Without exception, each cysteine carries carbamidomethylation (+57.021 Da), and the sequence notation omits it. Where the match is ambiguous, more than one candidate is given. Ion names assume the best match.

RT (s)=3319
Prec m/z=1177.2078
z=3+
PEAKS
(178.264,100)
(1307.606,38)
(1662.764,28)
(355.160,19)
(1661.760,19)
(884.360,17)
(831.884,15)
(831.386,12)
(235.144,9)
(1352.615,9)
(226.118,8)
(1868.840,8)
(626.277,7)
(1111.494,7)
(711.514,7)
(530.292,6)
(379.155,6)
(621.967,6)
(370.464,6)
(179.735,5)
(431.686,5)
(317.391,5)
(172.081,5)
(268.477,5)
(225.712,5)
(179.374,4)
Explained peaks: y6 at 626.277; y8 at 884.360; y10 at 1111.494; y12 at 1307.606; y15 at 1661.760; y15^2 at 831.386; b12 at 1352.615; b17 at 1868.840; b15-18 at 1662.764; b15-18^2 at 831.884; a2 at 235.144; internal PQ at 226.118; internal PQE at 355.160
Sequences that fit:
  YVSSEGTEKEEITVQGMPQEPVNIEEGDGYSK: 60%
  something unlisted: 40%
Observed mass: 3528.602 Da

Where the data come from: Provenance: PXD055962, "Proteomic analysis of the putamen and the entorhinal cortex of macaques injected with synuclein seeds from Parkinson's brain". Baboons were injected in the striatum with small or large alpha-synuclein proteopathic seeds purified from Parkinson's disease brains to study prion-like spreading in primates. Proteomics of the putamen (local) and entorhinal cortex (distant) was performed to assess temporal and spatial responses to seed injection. Sample details: organism: Papio (baboon). Protein cleavage by trypsin. Instrument used: Orbitrap Fusion Lumos. Fragmentation used: HCD.